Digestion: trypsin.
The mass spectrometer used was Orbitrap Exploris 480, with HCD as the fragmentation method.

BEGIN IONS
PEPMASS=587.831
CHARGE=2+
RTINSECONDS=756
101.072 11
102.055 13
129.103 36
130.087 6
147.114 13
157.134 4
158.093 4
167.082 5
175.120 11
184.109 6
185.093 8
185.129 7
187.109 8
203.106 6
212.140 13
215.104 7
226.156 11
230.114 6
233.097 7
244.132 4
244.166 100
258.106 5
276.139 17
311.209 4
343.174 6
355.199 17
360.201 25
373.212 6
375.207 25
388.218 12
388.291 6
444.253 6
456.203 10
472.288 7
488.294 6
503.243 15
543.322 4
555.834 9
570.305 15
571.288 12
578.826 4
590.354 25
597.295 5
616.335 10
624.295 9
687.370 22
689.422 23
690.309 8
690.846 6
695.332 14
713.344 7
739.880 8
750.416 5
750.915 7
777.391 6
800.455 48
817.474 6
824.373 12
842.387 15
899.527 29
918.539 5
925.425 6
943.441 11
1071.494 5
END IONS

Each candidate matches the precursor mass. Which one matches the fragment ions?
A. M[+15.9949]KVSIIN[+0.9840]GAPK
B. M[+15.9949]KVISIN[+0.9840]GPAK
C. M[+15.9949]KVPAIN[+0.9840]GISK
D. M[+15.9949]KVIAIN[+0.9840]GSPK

D, peptide M[+15.9949]KVIAIN[+0.9840]GSPK. Matched b and y ions by option: 7 for A, 8 for B, 5 for C and 11 for D.

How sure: almost certain
Ion assignments:
129.103: y1-H2O+
130.087: y1-NH3+
147.114: y1+
212.140: b2-CH4SO+
226.156: y2-H2O+
244.166: y2+
276.139: b2+
311.209: b3-CH4SO+
375.207: b3+
388.218: y4+
488.294: b4+
503.243: y5+
555.834: precursor-CH4SO++
578.826: precursor-H2O++
616.335: y6+
687.370: y7+
800.455: y8+
899.527: y9+